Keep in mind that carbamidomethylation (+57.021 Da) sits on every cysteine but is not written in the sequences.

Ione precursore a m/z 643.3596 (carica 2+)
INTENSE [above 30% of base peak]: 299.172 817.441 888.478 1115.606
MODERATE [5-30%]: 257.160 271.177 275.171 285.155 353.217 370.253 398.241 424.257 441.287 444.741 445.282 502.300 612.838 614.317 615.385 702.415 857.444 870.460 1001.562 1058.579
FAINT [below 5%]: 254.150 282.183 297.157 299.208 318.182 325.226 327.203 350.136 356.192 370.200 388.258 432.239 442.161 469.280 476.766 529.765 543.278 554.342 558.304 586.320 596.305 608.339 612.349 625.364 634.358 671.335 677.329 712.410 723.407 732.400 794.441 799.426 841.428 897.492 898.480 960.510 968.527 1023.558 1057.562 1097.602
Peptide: AVGGLAN[Deamidated]SIGGIAGK - 0.99
Modified residues: deamidation on N7; Calculated monoisotopic mass: 1284.7038 Da; Mass error: +0.7 ppm; Explained intensity: 74%; Bonds covered: 11 of 14; From protein: Uncharacterized protein (MXAN_4835, Q1D2X7); Organism: Myxococcus xanthus; Order not fixed by the main ion series: A1-V2, A13-K15
Peak annotations: y3-H2O at 257.16 | y3 at 275.17 | b4 at 285.16 | internal-GGLA at 299.17 | internal-VGGL at 327.20 | y4 at 388.26 | b5 at 398.24 | y10 2+ at 444.74 | y5 at 445.28 | b6 at 469.28 | y6 at 502.30 | y13 2+ at 558.30 | y7 at 615.39 | precursor-H2O 2+ at 634.36 | b8 at 671.34 | y8 at 702.42 | y9-H2O at 799.43 | y9 at 817.44 | b10 at 841.43 | y10-H2O at 870.46 | y10 at 888.48 | b11 at 898.48 | y11 at 1001.56 | y12 at 1058.58 | y13-H2O at 1097.60 | y13 at 1115.61

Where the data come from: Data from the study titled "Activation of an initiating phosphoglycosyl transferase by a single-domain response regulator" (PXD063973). Derived from Myxococcus xanthus DK 1622. Sample conditions: strain: DK1622 background; material: cells. Peptides were produced with trypsin as the protease. The fragmentation method was HCD, and the measurements were made on Orbitrap Exploris 480.